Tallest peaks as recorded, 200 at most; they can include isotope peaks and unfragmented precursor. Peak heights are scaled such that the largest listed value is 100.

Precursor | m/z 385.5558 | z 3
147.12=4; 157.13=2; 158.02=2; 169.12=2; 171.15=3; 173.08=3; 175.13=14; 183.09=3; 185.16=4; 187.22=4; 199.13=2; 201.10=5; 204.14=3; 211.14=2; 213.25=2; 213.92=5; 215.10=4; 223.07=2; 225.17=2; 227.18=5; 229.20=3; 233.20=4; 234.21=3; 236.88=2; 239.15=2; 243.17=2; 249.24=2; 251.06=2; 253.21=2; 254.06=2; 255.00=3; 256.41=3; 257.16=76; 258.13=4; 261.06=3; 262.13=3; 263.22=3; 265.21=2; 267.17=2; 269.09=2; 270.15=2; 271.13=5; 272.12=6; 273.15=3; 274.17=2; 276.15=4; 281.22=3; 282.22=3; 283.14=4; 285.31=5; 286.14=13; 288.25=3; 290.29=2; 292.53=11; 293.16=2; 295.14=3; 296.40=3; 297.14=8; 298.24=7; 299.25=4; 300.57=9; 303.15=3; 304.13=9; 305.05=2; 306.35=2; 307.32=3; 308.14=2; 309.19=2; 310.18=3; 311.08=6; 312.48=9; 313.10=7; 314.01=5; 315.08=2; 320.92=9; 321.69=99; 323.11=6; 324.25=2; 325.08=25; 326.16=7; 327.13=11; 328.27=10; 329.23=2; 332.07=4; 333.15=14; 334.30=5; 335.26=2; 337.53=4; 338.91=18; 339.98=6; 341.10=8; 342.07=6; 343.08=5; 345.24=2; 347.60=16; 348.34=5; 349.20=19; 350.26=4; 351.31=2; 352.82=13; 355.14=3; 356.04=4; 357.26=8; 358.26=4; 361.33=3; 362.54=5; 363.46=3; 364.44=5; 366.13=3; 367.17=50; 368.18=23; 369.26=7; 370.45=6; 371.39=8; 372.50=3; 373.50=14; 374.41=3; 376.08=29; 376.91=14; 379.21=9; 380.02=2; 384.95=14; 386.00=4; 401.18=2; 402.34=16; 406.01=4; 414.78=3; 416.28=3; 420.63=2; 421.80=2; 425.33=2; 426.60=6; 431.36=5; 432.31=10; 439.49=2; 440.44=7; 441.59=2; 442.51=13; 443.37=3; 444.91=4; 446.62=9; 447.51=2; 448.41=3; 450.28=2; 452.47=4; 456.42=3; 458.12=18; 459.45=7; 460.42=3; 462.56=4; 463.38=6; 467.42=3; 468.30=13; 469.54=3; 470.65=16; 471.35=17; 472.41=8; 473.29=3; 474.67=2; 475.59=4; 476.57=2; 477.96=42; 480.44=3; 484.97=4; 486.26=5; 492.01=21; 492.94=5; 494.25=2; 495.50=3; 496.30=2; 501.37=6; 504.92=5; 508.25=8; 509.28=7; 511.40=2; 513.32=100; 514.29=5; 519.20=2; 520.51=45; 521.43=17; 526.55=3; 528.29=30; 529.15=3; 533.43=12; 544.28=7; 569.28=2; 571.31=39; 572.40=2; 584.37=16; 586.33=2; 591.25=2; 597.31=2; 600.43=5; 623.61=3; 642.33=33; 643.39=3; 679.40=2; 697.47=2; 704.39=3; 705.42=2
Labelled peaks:
y1	147.12
y4	416.28
y5	513.32
y5^2+	257.16
y6	584.37
y7	697.47
y7^2+	349.20
y9^2+	471.35
b4	458.12
b5	571.31
b5^2+	286.14
b6	642.33
b6^2+	321.69
y5 M+1	514.29
b5 M+1	572.40
b6 M+1	643.39
Candidate peptides: {"RGDELAPGVLK": "high"}
Modifications: none
Molecular formula: C50H87N15O16
Monoisotopic mass: 1153.6455 Da
Error: +0.0 ppm
Share of listed intensity explained: 29%
Backbone bonds with an ion: 6 of 10
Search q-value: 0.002
Observed mass: 1153.646 Da
Residues whose order the peaks leave open: R1-G2, D3-E4, G8-L10

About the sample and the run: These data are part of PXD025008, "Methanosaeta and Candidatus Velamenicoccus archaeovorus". Conditions of this sample: run type: fraction series; organism: Methanosaeta and Candidatus Velamenicoccus archaeovorus (enrichment culture); material: cells; medium: methanogenic medium with limonene as carbon source; extract: 10 000 S pellet (10kS cells); fraction: gel slice 02. Proteolytic enzyme: trypsin. Instrument: LTQ Orbitrap Velos, CID. Fragment tolerance: 0.5 m/z.